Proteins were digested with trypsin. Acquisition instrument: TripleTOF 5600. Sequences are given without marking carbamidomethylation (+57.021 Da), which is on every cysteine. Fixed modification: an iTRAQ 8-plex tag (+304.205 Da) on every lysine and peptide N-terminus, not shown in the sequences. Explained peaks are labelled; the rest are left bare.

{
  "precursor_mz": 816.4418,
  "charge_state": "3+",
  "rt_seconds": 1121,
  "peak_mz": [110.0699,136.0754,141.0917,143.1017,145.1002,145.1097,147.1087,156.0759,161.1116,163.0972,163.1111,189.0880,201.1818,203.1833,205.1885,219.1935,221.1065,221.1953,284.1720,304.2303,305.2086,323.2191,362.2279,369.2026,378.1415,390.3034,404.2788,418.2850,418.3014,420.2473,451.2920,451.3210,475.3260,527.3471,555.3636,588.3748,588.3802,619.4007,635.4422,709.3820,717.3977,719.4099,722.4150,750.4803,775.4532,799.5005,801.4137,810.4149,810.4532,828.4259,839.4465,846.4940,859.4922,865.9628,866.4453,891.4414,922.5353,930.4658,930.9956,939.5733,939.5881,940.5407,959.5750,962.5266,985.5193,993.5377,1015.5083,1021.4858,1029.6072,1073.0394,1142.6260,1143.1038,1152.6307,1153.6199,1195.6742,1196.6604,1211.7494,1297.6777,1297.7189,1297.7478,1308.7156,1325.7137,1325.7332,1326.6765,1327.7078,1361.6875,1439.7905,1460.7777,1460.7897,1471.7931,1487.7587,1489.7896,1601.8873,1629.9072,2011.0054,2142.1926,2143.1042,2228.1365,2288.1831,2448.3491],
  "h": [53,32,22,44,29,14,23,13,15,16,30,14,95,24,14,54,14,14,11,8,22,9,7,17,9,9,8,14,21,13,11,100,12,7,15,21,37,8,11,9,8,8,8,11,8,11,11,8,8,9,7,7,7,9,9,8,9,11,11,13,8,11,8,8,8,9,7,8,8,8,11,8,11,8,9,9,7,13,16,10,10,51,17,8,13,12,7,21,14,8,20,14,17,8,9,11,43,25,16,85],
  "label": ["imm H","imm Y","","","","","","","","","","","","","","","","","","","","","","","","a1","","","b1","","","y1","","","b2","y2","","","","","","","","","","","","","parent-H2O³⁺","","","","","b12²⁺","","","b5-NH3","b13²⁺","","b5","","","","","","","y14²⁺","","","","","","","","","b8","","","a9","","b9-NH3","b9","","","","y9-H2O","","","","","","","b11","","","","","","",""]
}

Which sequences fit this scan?
LHLRDEAGEYLEEHK
Certainty: 99%

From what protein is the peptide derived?
Endoplasmin homolog (Ahy_A07g034704, A0A445CCH7), residues 251 to 265 (other genes whose proteins hold it: 1).

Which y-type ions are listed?
y1, y2 and y14.

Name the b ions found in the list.
b1, b2, b5, b8, b9, b11, b12 and b13.